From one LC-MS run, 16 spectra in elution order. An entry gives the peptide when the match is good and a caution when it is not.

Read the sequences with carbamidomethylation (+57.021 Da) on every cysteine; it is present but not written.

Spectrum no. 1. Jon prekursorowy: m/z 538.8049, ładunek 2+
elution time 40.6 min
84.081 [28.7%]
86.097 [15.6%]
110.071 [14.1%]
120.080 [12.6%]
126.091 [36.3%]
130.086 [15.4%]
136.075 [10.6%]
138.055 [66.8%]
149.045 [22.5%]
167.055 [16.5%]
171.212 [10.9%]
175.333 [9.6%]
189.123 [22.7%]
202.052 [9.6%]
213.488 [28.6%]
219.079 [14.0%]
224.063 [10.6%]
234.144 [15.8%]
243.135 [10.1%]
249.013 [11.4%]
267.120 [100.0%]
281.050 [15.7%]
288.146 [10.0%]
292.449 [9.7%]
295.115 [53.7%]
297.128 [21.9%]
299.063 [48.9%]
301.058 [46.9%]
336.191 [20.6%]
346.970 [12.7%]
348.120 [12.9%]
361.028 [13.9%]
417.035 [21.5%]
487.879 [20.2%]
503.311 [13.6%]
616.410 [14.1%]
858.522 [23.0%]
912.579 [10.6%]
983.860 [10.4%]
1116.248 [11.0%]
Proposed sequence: AM(ox)ELLK(ac)VSK
Match confidence: 85%
Competing matches: another sequence or form (15%)
Mass error: +0.5 ppm; Source protein: Large ribosomal subunit protein eL36 (Rpl36, P47964); Organism: Mus musculus
Explained peaks: 234.144 y2, 503.311 y4, 616.410 y5, 858.522 y7, 219.079 b2, 348.120 b3, 130.086 y1-NH3, 84.081 immonium K-NH3, 86.097 immonium L/I, 126.091 immonium K(ac)-NH3

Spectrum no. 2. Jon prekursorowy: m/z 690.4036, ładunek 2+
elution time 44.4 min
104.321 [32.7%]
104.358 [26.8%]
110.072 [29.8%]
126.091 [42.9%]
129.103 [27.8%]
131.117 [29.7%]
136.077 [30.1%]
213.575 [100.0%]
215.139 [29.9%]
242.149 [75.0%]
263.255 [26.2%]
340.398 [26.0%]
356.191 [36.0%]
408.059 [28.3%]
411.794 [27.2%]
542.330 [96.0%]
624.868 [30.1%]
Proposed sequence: LQNLQLQPGK(ac)AK
Match confidence: 85%
Competing matches: another sequence or form (15%)
Mass error: -0.4 ppm; Source protein: Sterol carrier protein 2 (Scp2, P32020); Organism: Mus musculus
Explained peaks: 542.330 y5, 242.149 b2, 356.191 b3, 129.103 y1-H2O, 126.091 immonium K(ac)-NH3

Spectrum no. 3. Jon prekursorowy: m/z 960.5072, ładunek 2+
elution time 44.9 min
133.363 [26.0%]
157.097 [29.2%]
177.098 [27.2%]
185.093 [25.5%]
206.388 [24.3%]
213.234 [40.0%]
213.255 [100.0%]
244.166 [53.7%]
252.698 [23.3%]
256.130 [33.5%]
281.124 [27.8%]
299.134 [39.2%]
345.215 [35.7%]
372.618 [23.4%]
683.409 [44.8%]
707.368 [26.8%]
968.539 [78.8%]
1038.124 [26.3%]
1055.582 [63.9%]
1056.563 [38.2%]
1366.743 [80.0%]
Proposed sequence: SPAPSNPTLSPSTPAK(ac)TPK
Match confidence: 90%
Mass error: -0.1 ppm; Source protein: Myb-binding protein 1A (Mybbp1a, Q7TPV4); Organism: Mus musculus
Explained peaks: 244.166 y2, 345.215 y3, 683.409 y6, 968.539 y9, 1055.582 y10, 1366.743 y13, 185.093 b2, 256.130 b3, 157.097 a2, 281.124 internal PSN-H2O, 299.134 internal PSN

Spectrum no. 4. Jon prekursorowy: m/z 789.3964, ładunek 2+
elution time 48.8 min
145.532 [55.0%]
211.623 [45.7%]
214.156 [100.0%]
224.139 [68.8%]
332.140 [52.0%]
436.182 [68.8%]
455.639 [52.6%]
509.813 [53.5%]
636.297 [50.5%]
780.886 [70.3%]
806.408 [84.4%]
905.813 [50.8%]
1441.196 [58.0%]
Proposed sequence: QLSESQVK(ac)SLCEK
Match confidence: 90%
Mass error: +1.0 ppm; Source protein: Serine/threonine-protein phosphatase 2A catalytic subunit alpha isoform (Ppp2ca, P63330); Organism: Mus musculus
Explained peaks: 436.182 y3, 636.297 y5, 806.408 y6, 224.139 b2-H2O, 214.156 a2, 780.886 p-NH3^2

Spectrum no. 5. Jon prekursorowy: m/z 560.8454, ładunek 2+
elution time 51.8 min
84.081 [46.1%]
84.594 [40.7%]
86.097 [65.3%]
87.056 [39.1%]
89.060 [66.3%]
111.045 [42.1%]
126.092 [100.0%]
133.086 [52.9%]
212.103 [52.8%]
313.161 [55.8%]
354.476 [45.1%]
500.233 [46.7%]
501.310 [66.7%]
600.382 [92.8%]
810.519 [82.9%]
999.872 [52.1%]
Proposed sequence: VPNPIVGVK(ac)R
Match confidence: 90%
Mass error: -0.2 ppm; Source protein: Poly(A) polymerase alpha (Papola, Q61183); Organism: Mus musculus
Explained peaks: 501.310 y4, 600.382 y5, 810.519 y7, 86.097 immonium L/I, 87.056 immonium N, 126.092 immonium K(ac)-NH3

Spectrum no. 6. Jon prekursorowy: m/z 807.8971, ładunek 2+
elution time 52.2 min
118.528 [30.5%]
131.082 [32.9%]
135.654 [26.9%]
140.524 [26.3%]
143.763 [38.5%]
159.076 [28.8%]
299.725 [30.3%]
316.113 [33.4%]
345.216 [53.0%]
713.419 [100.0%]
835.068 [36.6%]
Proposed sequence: SAEDEAADLPTK(ac)PTK
Match confidence: 60%
Competing matches: another sequence or form (40%)
Explained peaks: 345.216 y3, 713.419 y6, 159.076 b2, 131.082 a2, 316.113 internal AED

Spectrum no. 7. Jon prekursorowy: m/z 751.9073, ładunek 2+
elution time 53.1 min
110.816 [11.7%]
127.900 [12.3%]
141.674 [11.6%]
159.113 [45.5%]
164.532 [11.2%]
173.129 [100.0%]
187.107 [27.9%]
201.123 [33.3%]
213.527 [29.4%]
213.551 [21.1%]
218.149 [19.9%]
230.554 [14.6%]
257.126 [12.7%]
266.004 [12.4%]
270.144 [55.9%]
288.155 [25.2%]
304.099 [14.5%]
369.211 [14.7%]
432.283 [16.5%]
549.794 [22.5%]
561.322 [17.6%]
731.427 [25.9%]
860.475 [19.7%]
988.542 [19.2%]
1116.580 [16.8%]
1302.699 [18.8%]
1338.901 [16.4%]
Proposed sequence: SISVQQEK(ac)ETIAK
Match confidence: 99%
Mass error: +0.8 ppm; Source protein: ATP synthase peripheral stalk subunit b, mitochondrial (Atp5pb, Q9CQQ7); Organism: Mus musculus
Explained peaks: 218.149 y2, 432.283 y4, 561.322 y5, 731.427 y6, 860.475 y7, 988.542 y8, 1116.580 y9, 1302.699 y11, 201.123 b2, 288.155 b3, 549.794 y9-H2O^2, 270.144 b3-H2O, 369.211 b4-H2O, 173.129 a2, 159.113 internal SV-CO, 187.107 internal SV, 257.126 internal QQ

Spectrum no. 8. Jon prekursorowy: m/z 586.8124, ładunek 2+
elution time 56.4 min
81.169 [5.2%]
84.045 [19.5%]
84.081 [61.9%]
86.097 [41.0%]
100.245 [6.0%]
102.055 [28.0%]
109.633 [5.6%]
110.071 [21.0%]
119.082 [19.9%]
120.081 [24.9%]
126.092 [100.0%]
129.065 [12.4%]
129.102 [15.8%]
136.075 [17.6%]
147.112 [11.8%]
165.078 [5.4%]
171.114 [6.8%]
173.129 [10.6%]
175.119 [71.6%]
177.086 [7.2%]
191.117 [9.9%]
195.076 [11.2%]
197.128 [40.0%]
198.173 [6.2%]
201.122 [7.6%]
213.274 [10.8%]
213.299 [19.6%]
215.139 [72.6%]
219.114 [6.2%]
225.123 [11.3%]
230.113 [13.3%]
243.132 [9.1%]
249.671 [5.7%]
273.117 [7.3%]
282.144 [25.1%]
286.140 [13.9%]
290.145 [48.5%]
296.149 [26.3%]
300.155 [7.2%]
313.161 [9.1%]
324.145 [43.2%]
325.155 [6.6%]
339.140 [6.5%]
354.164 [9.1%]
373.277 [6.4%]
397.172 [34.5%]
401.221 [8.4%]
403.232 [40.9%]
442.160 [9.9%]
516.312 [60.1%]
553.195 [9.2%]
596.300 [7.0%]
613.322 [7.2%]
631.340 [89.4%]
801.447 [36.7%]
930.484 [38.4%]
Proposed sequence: ELEK(ac)DLIDR
Match confidence: 99%
Mass error: +1.5 ppm
Explained peaks: 175.119 y1, 290.145 y2, 403.232 y3, 516.312 y4, 631.340 y5, 801.447 y6, 401.221 y6^2, 930.484 y7, 243.132 b2, 273.117 y2-NH3, 613.322 y5-H2O, 225.123 b2-H2O, 354.164 b3-H2O, 102.055 a1, 215.139 a2, 282.144 internal EK(ac)-H2O, 286.140 internal K(ac)D, 300.155 internal EK(ac), 84.045 immonium E-H2O, 86.097 immonium L/I, 126.092 immonium K(ac)-NH3

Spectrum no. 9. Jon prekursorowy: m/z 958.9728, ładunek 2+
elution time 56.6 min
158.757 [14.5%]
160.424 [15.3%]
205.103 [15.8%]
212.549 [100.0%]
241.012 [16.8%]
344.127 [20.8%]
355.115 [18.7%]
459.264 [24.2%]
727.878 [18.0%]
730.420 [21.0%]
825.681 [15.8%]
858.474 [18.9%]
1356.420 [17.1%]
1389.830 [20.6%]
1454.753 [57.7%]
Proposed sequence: MTETPIQEEQASIK(ac)NR
Match confidence: 90%
Mass error: +0.1 ppm; Source protein: Ran-binding protein 10 (Ranbp10, Q6VN19); Organism: Mus musculus
Explained peaks: 459.264 y3, 730.420 y6, 858.474 y7, 1454.753 y12, 727.878 y12^2, 344.127 b3-H2O

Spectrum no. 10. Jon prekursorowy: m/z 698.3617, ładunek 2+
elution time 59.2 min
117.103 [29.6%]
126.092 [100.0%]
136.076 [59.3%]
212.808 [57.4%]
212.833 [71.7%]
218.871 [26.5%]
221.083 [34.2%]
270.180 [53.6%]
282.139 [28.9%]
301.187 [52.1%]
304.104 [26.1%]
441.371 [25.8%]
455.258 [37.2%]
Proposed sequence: VK(ac)FYIEGSEPGK
Match confidence: 55%
Competing matches: another sequence or form (45%)
Explained peaks: 301.187 y3, 270.180 b2, 126.092 immonium K(ac)-NH3, 136.076 immonium Y

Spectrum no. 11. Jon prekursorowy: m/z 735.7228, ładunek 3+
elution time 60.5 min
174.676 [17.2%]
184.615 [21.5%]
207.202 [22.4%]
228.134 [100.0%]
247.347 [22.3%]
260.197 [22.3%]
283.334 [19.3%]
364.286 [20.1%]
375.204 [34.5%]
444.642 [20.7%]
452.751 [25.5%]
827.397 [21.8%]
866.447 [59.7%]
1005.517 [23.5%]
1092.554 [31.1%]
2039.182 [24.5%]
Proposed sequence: INFVGGNK(ac)LQSTGNKTEDLK
Match confidence: 90%
Mass error: +1.3 ppm; Source protein: Zinc finger RNA-binding protein (Zfr, O88532); Organism: Mus musculus
Explained peaks: 260.197 y2, 1005.517 y9, 1092.554 y10, 866.447 y16^2, 228.134 b2, 375.204 b3

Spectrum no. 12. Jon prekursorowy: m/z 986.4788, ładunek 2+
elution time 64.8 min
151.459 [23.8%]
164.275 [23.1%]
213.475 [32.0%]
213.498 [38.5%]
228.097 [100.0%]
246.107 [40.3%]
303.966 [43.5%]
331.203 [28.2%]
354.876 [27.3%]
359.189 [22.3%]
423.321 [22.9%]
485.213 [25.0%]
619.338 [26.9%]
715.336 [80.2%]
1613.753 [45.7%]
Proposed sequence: SSAIPSPCGK(ac)YYTLNGSK
Match confidence: 60%
Competing matches: another sequence or form (40%)
Explained peaks: 619.338 y6, 715.336 y12^2, 1613.753 y14, 246.107 b3, 359.189 b4, 228.097 b3-H2O, 485.213 internal PCGK(ac)

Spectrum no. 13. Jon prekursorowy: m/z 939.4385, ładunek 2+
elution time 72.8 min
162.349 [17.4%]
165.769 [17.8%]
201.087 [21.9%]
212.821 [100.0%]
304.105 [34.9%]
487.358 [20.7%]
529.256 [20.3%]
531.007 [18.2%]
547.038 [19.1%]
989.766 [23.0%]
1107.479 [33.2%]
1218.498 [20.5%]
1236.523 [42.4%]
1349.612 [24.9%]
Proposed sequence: AESQLLECK(ac)ASWEER
Match confidence: 90%
Mass error: -0.0 ppm; Source protein: Nucleoprotein TPR (Tpr, F6ZDS4); Organism: Mus musculus
Explained peaks: 1107.479 y8, 1236.523 y9, 1349.612 y10, 201.087 b2, 529.256 b5, 1218.498 y9-H2O

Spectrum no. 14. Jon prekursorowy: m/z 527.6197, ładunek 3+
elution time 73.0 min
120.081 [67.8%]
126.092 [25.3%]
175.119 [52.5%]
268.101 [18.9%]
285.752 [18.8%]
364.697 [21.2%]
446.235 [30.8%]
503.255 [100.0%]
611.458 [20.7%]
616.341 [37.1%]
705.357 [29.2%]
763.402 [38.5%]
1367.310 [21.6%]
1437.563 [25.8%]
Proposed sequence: DKYK(ac)QIFLGGVDR
Match confidence: 60%
Competing matches: DK(ac)YKQIFLGGVDR (35%)
Positional isomers that this scan does not fully resolve.
Source protein: ADP/ATP translocase 1 (Slc25a4, P48962); Organism: Mus musculus
Explained peaks for the first candidate: 175.119 y1, 446.235 y4, 503.255 y5, 616.341 y6, 763.402 y7, 705.357 b5, 120.081 immonium F, 126.092 immonium K(ac)-NH3

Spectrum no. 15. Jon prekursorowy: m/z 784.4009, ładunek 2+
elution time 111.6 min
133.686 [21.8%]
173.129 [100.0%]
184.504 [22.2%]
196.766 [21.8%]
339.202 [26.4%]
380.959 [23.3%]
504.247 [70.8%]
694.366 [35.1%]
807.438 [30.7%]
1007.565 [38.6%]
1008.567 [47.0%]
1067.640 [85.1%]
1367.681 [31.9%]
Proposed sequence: TVDNMSIISWFVR
Match confidence: 90%
Mass error: +0.5 ppm; Source protein: 1-acyl-sn-glycerol-3-phosphate acyltransferase beta (Agpat2, Q8K3K7); Organism: Mus musculus
Explained peaks: 694.366 y5, 807.438 y6, 1007.565 y8, 1367.681 y11, 173.129 a2, 1008.567 y8 M+1

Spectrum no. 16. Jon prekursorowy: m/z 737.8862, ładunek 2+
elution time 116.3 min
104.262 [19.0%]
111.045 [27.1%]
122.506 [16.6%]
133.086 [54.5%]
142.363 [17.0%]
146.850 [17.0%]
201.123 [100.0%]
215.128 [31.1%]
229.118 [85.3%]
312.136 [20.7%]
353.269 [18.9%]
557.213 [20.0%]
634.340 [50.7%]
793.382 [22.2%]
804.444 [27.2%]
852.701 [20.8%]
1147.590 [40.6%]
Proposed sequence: DLVDDLK(ac)SELTGK
Match confidence: 90%
Mass error: +1.1 ppm; Source protein: Annexin A5 (Anxa5, P48036); Organism: Mus musculus
Explained peaks: 634.340 y6, 804.444 y7, 1147.590 y10, 229.118 b2, 201.123 a2

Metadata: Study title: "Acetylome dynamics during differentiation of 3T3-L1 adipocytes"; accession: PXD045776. The sample analysed here came from Mus musculus. Sample details: strain: 3T3-L1; material: differentiating adipocyte cells; extract: acetyl-lysine peptide immunoaffinity enrichment. The protease used was trypsin. The spectra were recorded on Q Exactive HF.